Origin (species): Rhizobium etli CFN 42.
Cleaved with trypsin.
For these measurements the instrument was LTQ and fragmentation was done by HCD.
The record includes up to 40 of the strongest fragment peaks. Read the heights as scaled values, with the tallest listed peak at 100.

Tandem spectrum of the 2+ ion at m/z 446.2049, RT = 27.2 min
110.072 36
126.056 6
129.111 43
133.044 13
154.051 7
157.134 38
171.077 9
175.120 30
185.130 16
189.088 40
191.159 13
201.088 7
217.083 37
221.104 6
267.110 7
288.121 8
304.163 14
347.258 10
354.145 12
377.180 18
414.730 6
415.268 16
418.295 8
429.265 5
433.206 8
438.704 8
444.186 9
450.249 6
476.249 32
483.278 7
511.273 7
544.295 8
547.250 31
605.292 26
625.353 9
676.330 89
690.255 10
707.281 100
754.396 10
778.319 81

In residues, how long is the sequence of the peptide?
A total of 7 residues.

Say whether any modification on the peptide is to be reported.
Yes: carbamidomethylation on C3.

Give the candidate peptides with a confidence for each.
LAC(cam)NEER [almost certain]

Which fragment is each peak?
y1 +R: 175.120
y2 +E: 304.163
y3 +E: 433.206
y4 +N: 547.250
y5 +C(cam): 707.281
y5 2+: 354.145
y6 +A: 778.319
b2 +LA: 185.130
y5-NH3: 690.255
a2: 157.134
Imm-C(cam): 133.044

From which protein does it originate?
Probable glycine cleavage system T protein (RHE_CH00088, Q2KE22), residues 96 to 102 (not unique: other genes encoding it, 1).

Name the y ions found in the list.
y1, y2, y3, y4, y5 and y6.